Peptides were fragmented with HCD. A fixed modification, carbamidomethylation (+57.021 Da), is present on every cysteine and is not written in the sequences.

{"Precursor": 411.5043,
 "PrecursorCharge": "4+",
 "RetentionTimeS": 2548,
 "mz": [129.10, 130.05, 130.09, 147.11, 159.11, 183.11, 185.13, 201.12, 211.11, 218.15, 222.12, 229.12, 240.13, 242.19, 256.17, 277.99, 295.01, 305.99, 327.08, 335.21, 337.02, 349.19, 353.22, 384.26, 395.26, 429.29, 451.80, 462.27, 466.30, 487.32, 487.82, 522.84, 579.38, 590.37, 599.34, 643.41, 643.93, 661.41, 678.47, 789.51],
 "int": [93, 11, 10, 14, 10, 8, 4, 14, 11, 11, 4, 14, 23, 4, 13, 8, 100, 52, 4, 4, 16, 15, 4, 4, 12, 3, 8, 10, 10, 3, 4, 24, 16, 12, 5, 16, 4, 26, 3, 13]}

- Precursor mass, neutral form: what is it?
  The neutral mass is 1641.988 Da, from (m/z − 1.00728) × 4.

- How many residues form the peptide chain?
  Its length is 15 residues.

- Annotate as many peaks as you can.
  147.11 -> y1, 218.15 -> y2, 349.19 -> y3, 462.27 -> y4, 590.37 -> y5, 661.41 -> y6, 789.51 -> y7, 395.26 -> y7^2+, 451.80 -> y8^2+, 487.32 -> y9^2+, 522.84 -> y10^2+, 579.38 -> y11^2+, 429.29 -> y12^3+, 130.05 -> b1, 229.12 -> b2, 599.34 -> b5, 129.10 -> y1-18, 130.09 -> y1-17, 211.11 -> b2-18, 201.12 -> a2, 256.17 -> internal-IAA, 384.26 -> internal-KIAA, 487.82 -> y9^2+ 13C

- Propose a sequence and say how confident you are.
  [+42.0106]-SVEKIAAIKAKIMAK
Conf.: high

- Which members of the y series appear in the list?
  y1, y2, y3, y4, y5, y6, y7, y8, y9, y10, y11 and y12.

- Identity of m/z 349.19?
  That peak, m/z 349.19, is y3: the last 3 residues (MAK), charge 1+.